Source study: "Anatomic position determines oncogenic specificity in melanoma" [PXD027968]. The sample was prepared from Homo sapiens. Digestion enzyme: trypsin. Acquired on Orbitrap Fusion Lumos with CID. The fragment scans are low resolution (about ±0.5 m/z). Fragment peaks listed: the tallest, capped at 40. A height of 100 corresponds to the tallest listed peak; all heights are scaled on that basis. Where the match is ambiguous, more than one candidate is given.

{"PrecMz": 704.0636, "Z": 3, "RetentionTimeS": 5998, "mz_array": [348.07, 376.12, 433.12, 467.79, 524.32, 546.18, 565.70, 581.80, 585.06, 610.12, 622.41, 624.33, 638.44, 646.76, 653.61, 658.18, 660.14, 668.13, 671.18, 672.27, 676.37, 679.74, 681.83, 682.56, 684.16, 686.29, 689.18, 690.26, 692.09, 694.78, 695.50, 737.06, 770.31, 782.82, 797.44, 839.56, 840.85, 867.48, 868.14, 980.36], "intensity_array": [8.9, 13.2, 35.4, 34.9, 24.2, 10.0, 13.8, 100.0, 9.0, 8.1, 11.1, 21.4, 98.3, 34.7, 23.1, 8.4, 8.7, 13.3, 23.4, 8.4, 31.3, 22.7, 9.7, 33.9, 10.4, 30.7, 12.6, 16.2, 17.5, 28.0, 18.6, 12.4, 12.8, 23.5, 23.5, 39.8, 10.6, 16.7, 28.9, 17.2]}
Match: [TMT6plex]-EQPWPLPVQMELGK[TMT6plex]
Certainty: 99%
Modifications: a TMT 6/10/11-plex tag on the N-terminus and a TMT 6/10/11-plex tag on K14 | Molecular formula: C92[13C]8H158N20[15N]2O25S | Theoretical neutral mass: 2109.1698 Da | Precursor mass error: -0.4 ppm | Share of listed intensity explained: 26% | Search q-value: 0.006
Fragment assignments: 376.12 (y1); 433.12 (y2); 467.79 (y6++); 546.18 (y3); 565.70 (y8++); 622.41 (y9++); 658.18 (y4-NH3); 671.18 (y10++); 770.31 (b4); 782.82 (b11++); 839.56 (b12++); 980.36 (b6)